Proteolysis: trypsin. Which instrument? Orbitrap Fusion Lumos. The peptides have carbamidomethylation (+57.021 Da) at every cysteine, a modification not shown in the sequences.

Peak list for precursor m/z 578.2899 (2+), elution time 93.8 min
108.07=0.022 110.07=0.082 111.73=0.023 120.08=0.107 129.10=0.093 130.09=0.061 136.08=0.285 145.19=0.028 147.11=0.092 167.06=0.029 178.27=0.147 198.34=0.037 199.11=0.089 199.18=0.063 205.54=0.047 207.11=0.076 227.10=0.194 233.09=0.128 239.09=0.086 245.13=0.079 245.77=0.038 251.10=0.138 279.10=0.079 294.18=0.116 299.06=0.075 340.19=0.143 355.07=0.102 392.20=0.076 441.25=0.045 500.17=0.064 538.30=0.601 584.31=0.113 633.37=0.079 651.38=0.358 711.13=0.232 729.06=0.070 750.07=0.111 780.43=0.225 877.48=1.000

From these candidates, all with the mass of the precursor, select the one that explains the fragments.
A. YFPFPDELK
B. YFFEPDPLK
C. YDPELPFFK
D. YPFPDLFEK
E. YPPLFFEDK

(C)
Matched b and y ions by option: 1 for A, 1 for B, 8 for C, 1 for D and 1 for E.

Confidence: firm, 99%
Peaks accounted for: y1 147.11, y2 294.18, y3 441.25, y4 538.30, y5 651.38, y6 780.43, y7 877.48, b2 279.10, y1-18 129.10, y1-17 130.09, a2 251.10, int(PE-28) 199.11, int(PE) 227.10, int(PF) 245.13, int(PEL) 340.19, int(PFF) 392.20, int(PELPF) 584.31, immonium F 120.08, immonium Y 136.08